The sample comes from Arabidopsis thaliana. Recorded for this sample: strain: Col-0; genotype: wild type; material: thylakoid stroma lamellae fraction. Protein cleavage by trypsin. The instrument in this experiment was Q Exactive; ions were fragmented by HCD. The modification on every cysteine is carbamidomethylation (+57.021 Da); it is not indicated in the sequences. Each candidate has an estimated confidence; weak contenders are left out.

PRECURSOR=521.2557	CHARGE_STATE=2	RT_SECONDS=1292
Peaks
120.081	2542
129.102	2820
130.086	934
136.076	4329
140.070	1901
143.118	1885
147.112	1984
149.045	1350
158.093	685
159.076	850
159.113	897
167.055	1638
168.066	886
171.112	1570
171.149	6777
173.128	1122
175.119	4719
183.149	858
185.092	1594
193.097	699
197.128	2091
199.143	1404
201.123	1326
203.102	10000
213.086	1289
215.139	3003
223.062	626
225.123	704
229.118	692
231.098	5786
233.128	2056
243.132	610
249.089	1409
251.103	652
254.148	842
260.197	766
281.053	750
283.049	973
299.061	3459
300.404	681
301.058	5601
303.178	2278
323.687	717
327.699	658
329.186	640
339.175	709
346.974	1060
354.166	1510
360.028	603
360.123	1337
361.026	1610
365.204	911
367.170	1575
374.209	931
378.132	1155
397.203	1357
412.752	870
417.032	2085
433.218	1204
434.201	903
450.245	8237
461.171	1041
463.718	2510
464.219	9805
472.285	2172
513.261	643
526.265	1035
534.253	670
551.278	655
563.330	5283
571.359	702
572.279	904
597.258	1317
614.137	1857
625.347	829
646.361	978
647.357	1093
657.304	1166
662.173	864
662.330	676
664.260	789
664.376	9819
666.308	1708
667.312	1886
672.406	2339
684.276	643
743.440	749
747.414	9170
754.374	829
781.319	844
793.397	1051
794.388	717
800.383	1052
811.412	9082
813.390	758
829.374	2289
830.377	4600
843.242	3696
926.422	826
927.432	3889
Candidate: TEM[+15.9949]TLFQR (confidence 0.99)
PTMs: oxidation on M3 | Molecular formula: C44H72N12O15S | Calculated monoisotopic mass: 1040.4961 Da | Precursor error: +0.7 ppm | Order not shown by the fragments: T1-E2
Interpreted peaks: y1 175.119; y2 303.178; y3 450.245; y4 563.330; y5 664.376; y6 811.412; b2 231.098; b3 378.132; y1-NH3 158.093; y3-NH3 433.218; y5-H2O 646.361; y5-NH3 647.357; y5-H2O++ 323.687; y6-CH4SO 747.414; y6-H2O 793.397; y6-NH3 794.388; y6-H2O++ 397.203; b2-H2O 213.086; b3-H2O 360.123; b4-H2O 461.171; a2 203.102; immonium F 120.081